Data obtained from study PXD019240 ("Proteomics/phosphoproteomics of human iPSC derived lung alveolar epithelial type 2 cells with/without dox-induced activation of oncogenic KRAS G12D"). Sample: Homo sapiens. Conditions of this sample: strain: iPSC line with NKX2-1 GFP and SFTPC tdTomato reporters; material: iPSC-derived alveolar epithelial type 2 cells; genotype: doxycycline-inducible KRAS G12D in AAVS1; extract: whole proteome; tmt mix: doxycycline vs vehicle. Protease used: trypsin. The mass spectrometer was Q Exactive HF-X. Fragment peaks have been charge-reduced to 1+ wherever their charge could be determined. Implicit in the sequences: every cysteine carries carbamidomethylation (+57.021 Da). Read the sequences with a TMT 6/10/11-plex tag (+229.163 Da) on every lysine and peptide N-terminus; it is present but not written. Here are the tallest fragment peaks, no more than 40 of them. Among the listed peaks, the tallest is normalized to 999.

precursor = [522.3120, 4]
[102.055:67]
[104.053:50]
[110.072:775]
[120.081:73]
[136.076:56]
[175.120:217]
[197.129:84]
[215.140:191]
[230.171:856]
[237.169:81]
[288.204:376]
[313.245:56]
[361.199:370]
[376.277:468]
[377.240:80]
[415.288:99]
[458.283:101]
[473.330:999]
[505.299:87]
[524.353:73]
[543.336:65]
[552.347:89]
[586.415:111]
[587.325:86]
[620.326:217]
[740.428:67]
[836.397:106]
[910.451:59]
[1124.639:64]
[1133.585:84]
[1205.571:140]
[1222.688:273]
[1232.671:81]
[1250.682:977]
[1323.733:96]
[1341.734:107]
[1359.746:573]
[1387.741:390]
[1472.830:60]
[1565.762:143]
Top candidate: FQDTDGKHLLPK
Estimated confidence: secure
Modifications: only the fixed ones
Theoretical neutral mass: 2085.2191 Da
Share of listed intensity explained: 71%
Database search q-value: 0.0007
From protein: 6-phosphogluconate dehydrogenase, decarboxylating (PGD, P52209)
Location: 242-253
Observed mass: 2085.219 Da
Peaks accounted for: 110.072: imm H, 120.081: imm F, 230.171: cleaved tag, 237.169: y2(2+), 376.277: y1, 377.240: b1, 415.288: internal-GK, 473.330: y2, 505.299: b2, 552.347: internal-GKH, 586.415: y3, 620.326: b3, 836.397: b5, 1222.688: a7, 1232.671: b7-H2O, 1250.682: b7, 1359.746: a8, 1387.741: b8